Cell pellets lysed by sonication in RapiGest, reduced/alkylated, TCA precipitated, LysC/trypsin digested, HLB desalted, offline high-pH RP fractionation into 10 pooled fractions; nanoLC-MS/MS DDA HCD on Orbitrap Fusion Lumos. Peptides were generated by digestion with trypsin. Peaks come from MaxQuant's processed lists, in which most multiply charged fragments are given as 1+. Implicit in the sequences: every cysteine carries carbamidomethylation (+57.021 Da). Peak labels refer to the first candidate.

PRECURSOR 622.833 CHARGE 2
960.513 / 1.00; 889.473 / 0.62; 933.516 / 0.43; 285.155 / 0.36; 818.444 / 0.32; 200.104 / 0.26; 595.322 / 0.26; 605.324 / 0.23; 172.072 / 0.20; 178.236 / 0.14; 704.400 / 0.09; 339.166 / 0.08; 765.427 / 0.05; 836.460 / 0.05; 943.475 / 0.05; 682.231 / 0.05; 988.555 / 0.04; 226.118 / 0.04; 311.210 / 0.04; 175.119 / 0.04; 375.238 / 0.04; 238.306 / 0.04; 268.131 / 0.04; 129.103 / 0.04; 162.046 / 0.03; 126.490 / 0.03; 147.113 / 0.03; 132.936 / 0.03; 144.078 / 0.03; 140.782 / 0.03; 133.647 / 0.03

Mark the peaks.
175.119 (y1); 375.238 (y3); 605.324 (y5); 704.400 (y6); 818.444 (y7); 889.473 (y8); 960.513 (y9); 172.072 (b2); 285.155 (b3); 943.475 (y9-17); 268.131 (b3-17); 339.166 (b4-17); 144.078 (a2)

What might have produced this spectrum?
NGLAANVTESLR, near certain

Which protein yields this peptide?
Acyl-CoA dehydrogenase family member 9, mitochondrial (LOC113505582, A0A7E5WTM1, Trichoplusia ni), residues 134 to 145.

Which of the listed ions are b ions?
b2 and b3.

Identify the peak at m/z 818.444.
m/z 818.444 represents y7, namely the last 7 residues (NVTESLR), charge 1+.

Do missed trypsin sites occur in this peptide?
The peptide contains none.